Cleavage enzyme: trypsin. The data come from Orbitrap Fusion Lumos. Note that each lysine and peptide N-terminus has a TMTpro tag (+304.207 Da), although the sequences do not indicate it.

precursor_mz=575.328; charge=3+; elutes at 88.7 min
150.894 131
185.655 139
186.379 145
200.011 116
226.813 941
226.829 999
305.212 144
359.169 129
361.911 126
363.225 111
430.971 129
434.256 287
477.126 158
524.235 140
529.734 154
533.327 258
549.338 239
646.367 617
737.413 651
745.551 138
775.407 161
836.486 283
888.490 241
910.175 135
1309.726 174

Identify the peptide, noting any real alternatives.
EVFGVLEPFNIR [0.99]

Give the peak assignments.
305.212: tag ion; 359.169: int. PFN; 434.256: b1; 533.327: b2; 646.367: y5; 737.413: b4; 775.407: y6; 836.486: b5; 888.490: y7

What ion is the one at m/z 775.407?
m/z 775.407 is y6: the last 6 residues (EPFNIR), charge 1+.

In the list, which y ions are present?
y5, y6 and y7.

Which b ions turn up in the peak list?
b1, b2, b4 and b5.